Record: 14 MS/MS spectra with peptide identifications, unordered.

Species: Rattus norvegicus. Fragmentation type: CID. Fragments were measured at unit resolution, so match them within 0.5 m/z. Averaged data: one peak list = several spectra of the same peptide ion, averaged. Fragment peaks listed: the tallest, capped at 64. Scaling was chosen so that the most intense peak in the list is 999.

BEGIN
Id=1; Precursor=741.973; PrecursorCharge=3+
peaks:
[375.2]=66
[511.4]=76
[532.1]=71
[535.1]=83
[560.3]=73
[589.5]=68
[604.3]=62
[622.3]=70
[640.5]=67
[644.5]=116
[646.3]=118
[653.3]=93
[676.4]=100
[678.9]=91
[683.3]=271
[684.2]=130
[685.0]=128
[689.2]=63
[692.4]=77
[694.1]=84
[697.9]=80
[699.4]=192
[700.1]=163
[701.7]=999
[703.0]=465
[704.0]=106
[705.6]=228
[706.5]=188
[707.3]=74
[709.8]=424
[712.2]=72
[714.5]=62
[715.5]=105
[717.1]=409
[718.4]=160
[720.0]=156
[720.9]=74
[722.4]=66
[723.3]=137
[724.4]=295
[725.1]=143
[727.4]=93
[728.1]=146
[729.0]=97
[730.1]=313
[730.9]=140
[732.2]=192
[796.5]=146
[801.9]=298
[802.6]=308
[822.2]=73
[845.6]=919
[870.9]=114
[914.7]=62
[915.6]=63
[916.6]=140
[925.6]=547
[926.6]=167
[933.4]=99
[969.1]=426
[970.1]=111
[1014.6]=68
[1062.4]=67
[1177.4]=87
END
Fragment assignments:
ion	m/z
y5+	683.3
y6+	796.5
y7+	933.4
y8+	1062.4
y9+	1177.4
y9++	589.5
y10++	653.3
y11++	701.7
y13++	801.9
y14++	845.6
y15++	925.6
y16++	969.1
b4+	375.2
b5+	535.1
b6+	622.3
b8+	822.2
b6-H2O+	604.3
b12++ or y16+++	646.3
y5+ iso1	684.2
First choice: DGDSC[Carbamidomethyl]SISPQDEHLSNFC[Carbamidomethyl]R
Confidence in the match: high, 99%
Next best: none found
Explained intensity: 41%
Organism: Rattus norvegicus
Residues whose order the peaks leave open: D1-D3, I7-S8, S15-R19

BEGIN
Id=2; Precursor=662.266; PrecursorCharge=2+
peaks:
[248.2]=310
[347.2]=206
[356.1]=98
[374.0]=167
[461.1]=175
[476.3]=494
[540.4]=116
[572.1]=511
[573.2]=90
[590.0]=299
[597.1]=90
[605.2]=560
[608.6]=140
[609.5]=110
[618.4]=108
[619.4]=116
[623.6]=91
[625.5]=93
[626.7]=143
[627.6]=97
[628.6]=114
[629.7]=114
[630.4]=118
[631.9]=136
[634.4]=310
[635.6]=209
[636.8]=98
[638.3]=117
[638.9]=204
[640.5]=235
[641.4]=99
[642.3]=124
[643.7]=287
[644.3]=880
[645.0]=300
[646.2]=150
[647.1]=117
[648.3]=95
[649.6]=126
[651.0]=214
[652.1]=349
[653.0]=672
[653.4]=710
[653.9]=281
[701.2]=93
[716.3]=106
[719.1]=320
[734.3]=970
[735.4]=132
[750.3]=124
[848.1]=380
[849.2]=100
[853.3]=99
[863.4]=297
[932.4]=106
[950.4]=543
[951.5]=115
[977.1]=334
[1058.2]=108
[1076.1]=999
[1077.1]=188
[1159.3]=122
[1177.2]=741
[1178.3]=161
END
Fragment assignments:
ion	m/z
y2+	248.2
y3+	347.2
y4+	476.3
y5+	605.2
y6+	734.3
y7+	863.4
y8+	950.4
y9++	540.4
b3+	374.0
b4+	461.1
b5+	590.0
b6+	719.1
b7+	848.1
b8+	977.1
b9+	1076.1
b10+	1177.2
y6-H2O+	716.3
y8-H2O+	932.4
b3-H2O+	356.1
b5-H2O+	572.1
b6-H2O+	701.2
b9-H2O+	1058.2
b10-H2O+	1159.3
precursor-H2O++	653.4
b5-H2O+ iso1	573.2
y6+ iso1	735.4
b7+ iso1	849.2
y8+ iso1	951.5
b9+ iso1	1077.1
b10+ iso1	1178.3
First choice: C[Pyro-carbamidomethyl]TESEEEEVTK
Confidence in the match: high, 99%
Next best: none found
Explained intensity: 59%
Residues whose order the peaks leave open: C1-T2

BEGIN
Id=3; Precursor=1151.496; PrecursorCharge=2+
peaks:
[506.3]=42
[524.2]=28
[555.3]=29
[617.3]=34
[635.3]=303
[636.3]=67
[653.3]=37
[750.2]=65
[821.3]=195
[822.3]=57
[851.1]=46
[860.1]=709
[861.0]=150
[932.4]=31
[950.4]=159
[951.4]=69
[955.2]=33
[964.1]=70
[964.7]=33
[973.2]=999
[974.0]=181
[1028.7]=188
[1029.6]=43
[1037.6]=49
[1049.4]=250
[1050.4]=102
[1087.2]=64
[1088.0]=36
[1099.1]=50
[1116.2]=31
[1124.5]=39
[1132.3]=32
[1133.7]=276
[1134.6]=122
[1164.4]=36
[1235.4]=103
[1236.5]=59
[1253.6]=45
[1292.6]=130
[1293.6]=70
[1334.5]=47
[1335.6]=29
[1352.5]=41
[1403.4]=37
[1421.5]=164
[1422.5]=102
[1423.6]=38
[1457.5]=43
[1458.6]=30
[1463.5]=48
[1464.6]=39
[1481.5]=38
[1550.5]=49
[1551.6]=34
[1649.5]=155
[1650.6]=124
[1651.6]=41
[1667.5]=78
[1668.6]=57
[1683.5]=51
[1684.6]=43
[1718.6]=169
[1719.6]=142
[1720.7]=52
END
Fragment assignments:
ion	m/z
y4+	506.3
y5+	635.3
y6+	750.2
y7+	821.3
y8+	950.4
y9+	1049.4
y10+	1164.4
y11+	1292.6
y12+	1421.5
y13+	1550.5
y15+	1718.6
y15++	860.1
y17++	973.2
y18++	1037.6
b11+	1253.6
b12+	1352.5
b13+	1481.5
b15+	1667.5
y5-H2O+	617.3
y8-H2O+	932.4
y18-H2O++	1028.7
b11-H2O+	1235.4
b12-H2O+	1334.5
b13-H2O+	1463.5
b15-H2O+	1649.5
a6+	653.3
y5+ iso1	636.3
y7+ iso1	822.3
y8+ iso1	951.4
y9+ iso1	1050.4
y11+ iso1	1293.6
y12+ iso1	1422.5
y13+ iso1	1551.6
b15-H2O+ iso1	1650.6
b15+ iso1	1668.6
y15+ iso1	1719.6
First choice: EVEPEPAEEKDVEADEEDSR
Confidence in the match: high, 99%
Next best: none found
Explained intensity: 74%
Residues whose order the peaks leave open: E1-V2, P4-E5, P6-A7, E17-R20

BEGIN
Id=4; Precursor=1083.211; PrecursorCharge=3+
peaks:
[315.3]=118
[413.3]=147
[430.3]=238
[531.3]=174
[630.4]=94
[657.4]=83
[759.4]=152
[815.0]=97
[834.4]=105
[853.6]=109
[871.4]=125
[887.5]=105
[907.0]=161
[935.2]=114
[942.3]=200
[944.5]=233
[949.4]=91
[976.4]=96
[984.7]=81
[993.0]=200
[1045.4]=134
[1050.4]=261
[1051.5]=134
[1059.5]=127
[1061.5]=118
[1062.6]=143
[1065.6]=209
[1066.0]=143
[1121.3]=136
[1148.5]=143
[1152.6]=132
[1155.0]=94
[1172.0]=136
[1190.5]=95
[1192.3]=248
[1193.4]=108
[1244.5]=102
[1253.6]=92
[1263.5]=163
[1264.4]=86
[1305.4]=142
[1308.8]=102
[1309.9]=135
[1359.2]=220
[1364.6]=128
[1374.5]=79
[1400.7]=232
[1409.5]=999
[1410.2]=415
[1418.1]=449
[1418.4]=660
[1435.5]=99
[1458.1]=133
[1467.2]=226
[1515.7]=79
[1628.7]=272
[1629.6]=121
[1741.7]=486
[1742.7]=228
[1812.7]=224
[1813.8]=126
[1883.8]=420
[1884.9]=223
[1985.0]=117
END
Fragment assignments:
ion	m/z
y3+	315.3
y4+	430.3
y5+	531.3
y6+	630.4
y7+	759.4
y8+	887.5
y9+	944.5
y10+	1045.4
y11+	1148.5
y12+	1263.5
y13+	1364.6
y14+	1435.5
y22++	1155.0
y27++	1418.4
b4+	413.3
b6+	657.4
b8+	853.6
b12+	1253.6
b15+	1628.7
b15++	815.0
b16+	1741.7
b16++	871.4
b17++	907.0
b18+	1883.8
b18++	942.3
b19+	1985.0
b19++	993.0
b20++	1050.4
b22++	1152.6
b25++	1309.9
b26++	1359.2
b27++	1409.5
b28++	1467.2
b27-H2O++	1400.7
y12+ iso1	1264.4
b15+ iso1	1629.6
b16+ iso1	1742.7
b18+ iso1	1884.9
First choice: AQNVPFPVSTLVEFVIAATDCTGQEVTDPAK
Confidence in the match: high, 99%
Next best: none found
Explained intensity: 67%
Organism: Rattus norvegicus
Residues whose order the peaks leave open: A1-V4, P5-F6, P7-V8, T10-V12, E13-V15, P29-K31

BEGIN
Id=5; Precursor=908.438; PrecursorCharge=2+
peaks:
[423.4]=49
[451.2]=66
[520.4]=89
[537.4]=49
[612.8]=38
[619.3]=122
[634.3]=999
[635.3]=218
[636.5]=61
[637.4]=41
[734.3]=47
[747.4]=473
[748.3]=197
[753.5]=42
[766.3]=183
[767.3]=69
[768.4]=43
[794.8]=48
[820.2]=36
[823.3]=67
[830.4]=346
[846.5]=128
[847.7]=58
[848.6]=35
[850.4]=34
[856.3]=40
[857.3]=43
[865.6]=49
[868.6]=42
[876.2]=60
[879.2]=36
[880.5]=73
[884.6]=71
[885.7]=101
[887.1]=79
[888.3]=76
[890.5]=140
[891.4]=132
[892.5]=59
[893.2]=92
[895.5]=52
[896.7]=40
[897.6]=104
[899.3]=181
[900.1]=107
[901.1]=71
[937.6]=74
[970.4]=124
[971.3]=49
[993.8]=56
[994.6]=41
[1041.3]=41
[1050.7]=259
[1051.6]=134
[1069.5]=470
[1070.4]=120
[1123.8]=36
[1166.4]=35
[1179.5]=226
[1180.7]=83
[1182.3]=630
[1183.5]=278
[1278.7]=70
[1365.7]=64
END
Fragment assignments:
ion	m/z
y5+	537.4
y6+	634.3
y7+	747.4
y8+	846.5
y10+	1050.7
y11+	1179.5
y12+	1278.7
y13+	1365.7
b4+	451.2
b7+	766.3
b8+	823.3
b9+	970.4
b10+	1069.5
b6-H2O+	619.3
precursor-H2O++	899.3
y6+ iso1	635.3
b7+ iso1	767.3
b9+ iso1	971.3
y10+ iso1	1051.6
b10+ iso1	1070.4
y11+ iso1	1180.7
First choice: C[Pyro-carbamidomethyl]HGLSVEGFVLPSSSTR
Confidence in the match: high, 99%
Next best: none found
Explained intensity: 52%
Organism: Rattus norvegicus
Residues whose order the peaks leave open: C1-L4, S13-R17

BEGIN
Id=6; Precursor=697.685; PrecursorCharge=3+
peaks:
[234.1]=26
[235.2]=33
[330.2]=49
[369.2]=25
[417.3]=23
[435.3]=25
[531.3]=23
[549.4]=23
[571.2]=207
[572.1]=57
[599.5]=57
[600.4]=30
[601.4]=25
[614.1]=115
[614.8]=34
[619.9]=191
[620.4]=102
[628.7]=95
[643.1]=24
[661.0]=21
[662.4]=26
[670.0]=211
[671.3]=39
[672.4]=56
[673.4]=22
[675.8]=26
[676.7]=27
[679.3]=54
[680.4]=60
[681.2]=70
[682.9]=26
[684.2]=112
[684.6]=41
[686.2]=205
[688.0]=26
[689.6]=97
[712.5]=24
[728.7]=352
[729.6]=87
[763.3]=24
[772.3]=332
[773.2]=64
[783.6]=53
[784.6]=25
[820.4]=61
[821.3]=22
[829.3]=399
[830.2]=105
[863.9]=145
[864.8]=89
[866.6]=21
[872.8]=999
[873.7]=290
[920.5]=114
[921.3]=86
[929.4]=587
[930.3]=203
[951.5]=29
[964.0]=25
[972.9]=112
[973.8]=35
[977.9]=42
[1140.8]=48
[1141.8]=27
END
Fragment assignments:
ion	m/z
y2+	234.1
y5+	599.5
y6+	712.5
y7+	783.6
y10+	1140.8
y10++	571.2
y11++	628.7
y13++	728.7
y14++	772.3
y15++	829.3
y16++	872.8
b2+	235.2
b4+	435.3
b5+	549.4
b9+	951.5
b3-H2O+	330.2
b4-H2O+	417.3
b5-H2O+	531.3
y12-H2O++ or y12-NH3++	684.2
y16-NH3++ or y16-H2O++	863.9
b17++ or y17++	929.4
b18++ or y18++	972.9
y7+ iso1	784.6
y10+ iso1	1141.8
First choice: FSISNSAEDPFIAIHVESK
Confidence in the match: high, 99%
Next best: none found
Explained intensity: 57%
Residues whose order the peaks leave open: F1-S2, A7-E8, P10-I12, H15-E17, S18-K19

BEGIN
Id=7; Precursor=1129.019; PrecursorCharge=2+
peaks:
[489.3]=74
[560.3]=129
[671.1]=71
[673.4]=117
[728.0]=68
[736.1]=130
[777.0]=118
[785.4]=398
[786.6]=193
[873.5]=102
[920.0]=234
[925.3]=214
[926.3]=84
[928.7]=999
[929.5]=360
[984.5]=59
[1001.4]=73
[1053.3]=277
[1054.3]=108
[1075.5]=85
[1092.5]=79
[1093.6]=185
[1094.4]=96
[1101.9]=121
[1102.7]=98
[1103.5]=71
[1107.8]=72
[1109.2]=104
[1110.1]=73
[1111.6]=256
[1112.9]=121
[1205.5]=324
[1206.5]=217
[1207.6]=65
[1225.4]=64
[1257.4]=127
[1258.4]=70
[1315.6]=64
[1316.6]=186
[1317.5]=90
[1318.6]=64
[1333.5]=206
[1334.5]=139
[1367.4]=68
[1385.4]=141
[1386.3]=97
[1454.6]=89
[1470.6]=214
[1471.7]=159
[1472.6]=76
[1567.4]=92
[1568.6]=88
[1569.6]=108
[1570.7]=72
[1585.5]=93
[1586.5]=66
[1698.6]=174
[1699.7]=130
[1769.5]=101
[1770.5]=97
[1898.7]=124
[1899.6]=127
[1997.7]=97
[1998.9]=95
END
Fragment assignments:
ion	m/z
y4+	489.3
y5+	560.3
y6+	673.4
y8+	873.5
y9+	1001.4
y11+	1205.5
y12+	1333.5
y13+	1470.6
y14+	1569.6
y14++	785.4
y18++	928.7
b12+	1109.2
y9-NH3+	984.5
y12-H2O+	1315.6
y12-NH3+	1316.6
b8-NH3+	671.1
b12-NH3+	1092.5
b14-NH3+	1367.4
b15-NH3+	1454.6
y13++ or b15++	736.1
b12+ iso1	1110.1
y11+ iso1	1206.5
y12-NH3+ iso1	1317.5
y12+ iso1	1334.5
y13+ iso1	1471.7
y14+ iso1	1570.7
First choice: C[Pyro-carbamidomethyl]SGNGGGDVHQGFQSLLAEVNK
Confidence in the match: high, 99%
Next best: none found
Explained intensity: 48%
Residues whose order the peaks leave open: C1-N4, G5-D8, S15-L16, E19-K22

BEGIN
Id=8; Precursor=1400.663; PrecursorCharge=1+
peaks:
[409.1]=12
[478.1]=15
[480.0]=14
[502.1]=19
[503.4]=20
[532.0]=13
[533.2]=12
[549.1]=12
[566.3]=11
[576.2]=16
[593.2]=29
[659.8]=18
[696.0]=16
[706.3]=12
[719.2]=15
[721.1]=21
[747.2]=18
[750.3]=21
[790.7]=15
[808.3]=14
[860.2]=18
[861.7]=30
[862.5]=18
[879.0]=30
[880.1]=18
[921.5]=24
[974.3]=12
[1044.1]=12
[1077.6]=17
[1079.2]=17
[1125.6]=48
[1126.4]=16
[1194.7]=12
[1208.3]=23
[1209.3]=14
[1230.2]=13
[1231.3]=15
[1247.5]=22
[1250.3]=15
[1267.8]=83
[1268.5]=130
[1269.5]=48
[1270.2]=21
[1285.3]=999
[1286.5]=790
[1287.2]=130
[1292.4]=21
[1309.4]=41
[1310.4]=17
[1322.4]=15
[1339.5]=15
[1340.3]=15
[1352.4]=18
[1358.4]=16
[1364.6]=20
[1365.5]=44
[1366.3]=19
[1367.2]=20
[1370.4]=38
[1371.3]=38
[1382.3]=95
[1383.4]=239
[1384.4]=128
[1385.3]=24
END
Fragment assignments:
ion	m/z
y11+	1285.3
y11-NH3+	1268.5
precursor-H2O+	1382.3
precursor-NH3+	1383.4
y11-NH3+ iso1	1269.5
y11+ iso1	1286.5
First choice: DC[Carbamidomethyl]GFLSQALSFR
Confidence in the match: high, 99%
Next best: none found
Explained intensity: 62%
Organism: Rattus norvegicus
Residues whose order the peaks leave open: C2-R12

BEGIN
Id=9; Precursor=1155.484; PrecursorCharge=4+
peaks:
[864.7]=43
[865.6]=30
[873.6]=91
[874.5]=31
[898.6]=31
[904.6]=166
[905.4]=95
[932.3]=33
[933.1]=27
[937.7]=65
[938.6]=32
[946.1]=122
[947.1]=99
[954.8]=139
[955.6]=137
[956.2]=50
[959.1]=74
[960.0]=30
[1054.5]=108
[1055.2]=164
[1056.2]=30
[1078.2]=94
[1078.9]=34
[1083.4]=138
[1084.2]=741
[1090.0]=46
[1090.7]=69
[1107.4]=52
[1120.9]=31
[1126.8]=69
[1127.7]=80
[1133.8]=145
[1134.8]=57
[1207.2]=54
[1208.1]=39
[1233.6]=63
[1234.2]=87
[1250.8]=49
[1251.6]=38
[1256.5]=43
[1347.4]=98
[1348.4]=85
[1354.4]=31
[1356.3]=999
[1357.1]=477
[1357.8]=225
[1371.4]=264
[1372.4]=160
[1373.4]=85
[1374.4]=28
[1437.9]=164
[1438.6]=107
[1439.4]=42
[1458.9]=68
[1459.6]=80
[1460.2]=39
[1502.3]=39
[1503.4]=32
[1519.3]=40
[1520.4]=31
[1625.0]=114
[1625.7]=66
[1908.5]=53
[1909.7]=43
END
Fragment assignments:
ion	m/z
y15+	1625.7
y19++	1054.5
y20++	1090.0
y21++	1133.8
y22++	1207.2
y23++	1250.8
y25++	1356.3
y25+++	904.6
y26++	1437.9
y27++	1519.3
y29++	1625.0
b13+	1371.4
b16++	873.6
b17++	954.8
b23++	1256.5
b13-NH3+	1354.4
b13+ iso1	1372.4
First choice: DGPMC[Carbamidomethyl]MHDNQGGAPNYYPNSFSAPEQQGSALEHHSQC[Carbamidomethyl]SADVK
Confidence in the match: fairly high, 90%
Next best: none found
Explained intensity: 39%
Organism: Rattus norvegicus
Residues whose order the peaks leave open: D1-A13, P14-N15, P18-N19, P24-Q27, G28-K42

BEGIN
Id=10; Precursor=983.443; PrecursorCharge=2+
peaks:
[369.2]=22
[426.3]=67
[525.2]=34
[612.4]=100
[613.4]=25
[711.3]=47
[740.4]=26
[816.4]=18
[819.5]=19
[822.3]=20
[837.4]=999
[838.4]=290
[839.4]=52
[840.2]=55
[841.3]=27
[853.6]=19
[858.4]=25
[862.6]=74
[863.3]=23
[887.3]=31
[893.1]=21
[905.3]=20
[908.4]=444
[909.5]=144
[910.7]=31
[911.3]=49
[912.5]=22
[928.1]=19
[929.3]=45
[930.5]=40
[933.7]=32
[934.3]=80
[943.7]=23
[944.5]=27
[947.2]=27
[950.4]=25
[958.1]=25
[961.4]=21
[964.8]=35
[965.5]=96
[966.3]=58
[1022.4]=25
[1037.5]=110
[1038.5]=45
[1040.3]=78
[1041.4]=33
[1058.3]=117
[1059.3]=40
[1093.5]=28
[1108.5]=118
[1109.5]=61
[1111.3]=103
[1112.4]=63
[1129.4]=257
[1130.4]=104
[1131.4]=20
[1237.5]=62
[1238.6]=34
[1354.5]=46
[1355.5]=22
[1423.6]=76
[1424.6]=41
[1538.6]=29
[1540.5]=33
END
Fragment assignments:
ion	m/z
y3+	369.2
y4+	426.3
y6+	612.4
y8+	740.4
y9+	837.4
y10+	908.4
y11+	1037.5
y12+	1108.5
y13+	1237.5
y15+	1423.6
y16+	1538.6
b8+	858.4
b9+	929.3
b10+	1058.3
b11+	1129.4
b14+	1354.5
b16+	1540.5
b5-H2O+	525.2
b7-H2O+	711.3
b8-H2O+	840.2
b9-H2O+	911.3
b10-H2O+	1040.3
b11-H2O+	1111.3
y6+ iso1	613.4
y9+ iso1	838.4
y10+ iso1	909.5
y11+ iso1	1038.5
b10+ iso1	1059.3
y12+ iso1	1109.5
b11+ iso1	1130.4
y13+ iso1	1238.6
b14+ iso1	1355.5
y15+ iso1	1424.6
First choice: ELGQDGEEAEAPGAGEGPPR
Confidence in the match: high, 99%
Next best: none found
Explained intensity: 78%
Residues whose order the peaks leave open: E1-Q4, G6-E7, G13-A14, G15-E16, P18-R20

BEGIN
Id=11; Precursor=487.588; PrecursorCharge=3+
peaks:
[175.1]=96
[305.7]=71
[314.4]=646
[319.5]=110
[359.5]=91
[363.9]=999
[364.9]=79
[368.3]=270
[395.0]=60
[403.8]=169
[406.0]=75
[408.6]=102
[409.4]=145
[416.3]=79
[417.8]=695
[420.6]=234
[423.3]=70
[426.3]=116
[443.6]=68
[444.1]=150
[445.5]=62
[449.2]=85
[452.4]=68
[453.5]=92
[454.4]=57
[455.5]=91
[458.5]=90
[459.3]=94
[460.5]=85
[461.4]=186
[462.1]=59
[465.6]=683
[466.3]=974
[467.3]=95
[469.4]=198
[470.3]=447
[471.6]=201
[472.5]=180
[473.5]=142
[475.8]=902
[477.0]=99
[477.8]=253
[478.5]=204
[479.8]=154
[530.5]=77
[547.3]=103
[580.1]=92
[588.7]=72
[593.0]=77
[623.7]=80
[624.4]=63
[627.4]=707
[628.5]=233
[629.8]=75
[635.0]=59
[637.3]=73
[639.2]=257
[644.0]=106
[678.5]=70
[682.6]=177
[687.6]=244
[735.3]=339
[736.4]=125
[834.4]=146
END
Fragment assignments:
ion	m/z
y1+	175.1
y6+	627.4
y6++	314.4
y7++	363.9
y12++	629.8
y13+++	453.5
b7+	735.3
b7++	368.3
b8+	834.4
b8++	417.8
b13++	644.0
y4-NH3+	426.3
b4-H2O+	416.3
b13-H2O++	635.0
y6+ iso1	628.5
b7+ iso1	736.4
First choice: CVCKPGFVLAPNGR
Confidence in the match: fairly high, 95%
Next best: none found
Explained intensity: 37%
Residues whose order the peaks leave open: C3-F7, L9-G13

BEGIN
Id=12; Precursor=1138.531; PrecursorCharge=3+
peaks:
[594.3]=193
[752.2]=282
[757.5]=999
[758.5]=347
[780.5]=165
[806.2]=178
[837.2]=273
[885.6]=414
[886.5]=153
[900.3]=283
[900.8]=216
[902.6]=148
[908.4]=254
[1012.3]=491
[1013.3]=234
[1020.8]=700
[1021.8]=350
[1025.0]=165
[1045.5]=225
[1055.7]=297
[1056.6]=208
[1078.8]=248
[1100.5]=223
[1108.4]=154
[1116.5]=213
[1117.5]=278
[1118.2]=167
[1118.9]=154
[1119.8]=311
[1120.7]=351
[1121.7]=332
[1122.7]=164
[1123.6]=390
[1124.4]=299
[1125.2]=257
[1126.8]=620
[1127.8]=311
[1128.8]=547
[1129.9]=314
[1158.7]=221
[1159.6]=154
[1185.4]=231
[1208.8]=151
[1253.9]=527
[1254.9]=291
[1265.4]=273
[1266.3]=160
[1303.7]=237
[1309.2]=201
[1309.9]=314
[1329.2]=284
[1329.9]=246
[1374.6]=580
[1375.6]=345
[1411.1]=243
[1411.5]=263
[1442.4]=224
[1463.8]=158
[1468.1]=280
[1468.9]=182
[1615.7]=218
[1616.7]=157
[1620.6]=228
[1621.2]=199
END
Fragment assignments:
ion	m/z
y6+	757.5
y7+	885.6
y9+	1055.7
y11+	1303.7
y12+	1463.8
y15++	900.3
y17++	1020.8
y19++	1128.8
y20++	1185.4
y21++	1253.9
y23++	1411.1
y24++	1468.1
b6+	594.3
b7+	780.5
b8+	908.4
b9+	1045.5
b10+	1158.7
b12+	1374.6
b13++	752.2
b14+	1615.7
b15++	837.2
b16++	902.6
b21++	1208.8
b22++	1265.4
b23++	1329.2
b25++	1442.4
b28++	1620.6
b19-H2O++	1120.7
y13++ or b21+++	806.2
y6+ iso1	758.5
y7+ iso1	886.5
y9+ iso1	1056.6
b10+ iso1	1159.6
b12+ iso1	1375.6
b14+ iso1	1616.7
First choice: E[Glu->pyro-Glu]GSSHNWQHITDQIGMFC[Carbamidomethyl]FTGLKPEQVER
Confidence in the match: high, 99%
Next best: none found
Explained intensity: 58%
Organism: Rattus norvegicus
Residues whose order the peaks leave open: E1-H5, T11-D12, F19-T20, P24-E25, Q26-E28

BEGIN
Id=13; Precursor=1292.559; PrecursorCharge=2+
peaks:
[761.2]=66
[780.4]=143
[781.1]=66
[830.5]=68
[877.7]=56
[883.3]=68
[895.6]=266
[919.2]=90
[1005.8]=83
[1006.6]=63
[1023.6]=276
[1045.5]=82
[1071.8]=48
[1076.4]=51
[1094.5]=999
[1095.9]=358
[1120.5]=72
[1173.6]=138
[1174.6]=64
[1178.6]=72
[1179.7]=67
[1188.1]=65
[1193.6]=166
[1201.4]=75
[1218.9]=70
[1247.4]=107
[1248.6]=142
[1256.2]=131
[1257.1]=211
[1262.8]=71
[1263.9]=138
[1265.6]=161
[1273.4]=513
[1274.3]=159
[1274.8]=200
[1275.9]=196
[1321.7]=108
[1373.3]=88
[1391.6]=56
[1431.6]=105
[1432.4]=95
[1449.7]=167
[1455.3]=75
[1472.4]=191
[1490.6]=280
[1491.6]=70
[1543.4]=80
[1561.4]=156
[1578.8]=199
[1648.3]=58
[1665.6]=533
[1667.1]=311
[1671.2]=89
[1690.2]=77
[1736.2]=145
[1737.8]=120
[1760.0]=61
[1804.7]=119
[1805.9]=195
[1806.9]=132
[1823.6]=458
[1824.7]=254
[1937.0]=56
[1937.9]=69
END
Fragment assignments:
ion	m/z
y6+	780.4
y7+	895.6
y8+	1023.6
y9+	1094.5
y10+	1193.6
y11+	1321.7
y12+	1449.7
y13+	1578.8
y14+	1665.6
y16+	1823.6
y17+	1937.0
b7+	761.2
b9+	919.2
b13+	1391.6
b14+	1490.6
b17+	1804.7
y9-H2O+	1076.4
y12-H2O+	1431.6
y16-H2O+	1805.9
b8-H2O+	830.5
y12-H2O+ iso1	1432.4
b14+ iso1	1491.6
y16-H2O+ iso1	1806.9
y16+ iso1	1824.7
y17+ iso1	1937.9
First choice: GDC[Carbamidomethyl]DEALSASEQQVAQDTEEVFR
Confidence in the match: high, 99%
Next best: none found
Explained intensity: 50%
Residues whose order the peaks leave open: G1-A6, S8-A9, T18-R23

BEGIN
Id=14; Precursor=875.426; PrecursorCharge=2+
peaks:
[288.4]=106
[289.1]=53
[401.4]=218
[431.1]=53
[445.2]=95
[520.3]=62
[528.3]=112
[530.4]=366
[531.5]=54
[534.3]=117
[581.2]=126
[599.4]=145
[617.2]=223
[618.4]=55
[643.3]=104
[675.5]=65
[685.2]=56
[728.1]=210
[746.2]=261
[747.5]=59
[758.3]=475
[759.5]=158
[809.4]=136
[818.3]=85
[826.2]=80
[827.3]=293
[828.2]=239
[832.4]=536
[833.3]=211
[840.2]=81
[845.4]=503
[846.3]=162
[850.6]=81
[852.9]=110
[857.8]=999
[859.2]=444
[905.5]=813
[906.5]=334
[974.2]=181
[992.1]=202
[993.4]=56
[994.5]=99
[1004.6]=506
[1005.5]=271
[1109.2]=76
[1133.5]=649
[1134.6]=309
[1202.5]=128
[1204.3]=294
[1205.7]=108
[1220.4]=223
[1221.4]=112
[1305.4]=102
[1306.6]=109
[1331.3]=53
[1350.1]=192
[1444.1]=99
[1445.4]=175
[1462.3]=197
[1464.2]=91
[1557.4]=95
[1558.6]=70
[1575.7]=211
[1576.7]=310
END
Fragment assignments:
ion	m/z
y6+	758.3
y7+	905.5
y8+	1004.6
y9+	1133.5
y10+	1220.4
b5+	530.4
b6+	617.2
b7+	746.2
b8+	845.4
b14+	1575.7
b7-H2O+	728.1
b8-H2O+	827.3
b11-NH3+ or y10-H2O+	1202.5
b5+ iso1	531.5
b8+ iso1	846.3
y7+ iso1	906.5
y8+ iso1	1005.5
y9+ iso1	1134.6
y10+ iso1	1221.4
First choice: E[Glu->pyro-Glu]GYPTSEVFINQLDR
Confidence in the match: high, 99%
Next best: none found
Explained intensity: 46%
Residues whose order the peaks leave open: E1-T5, I10-D14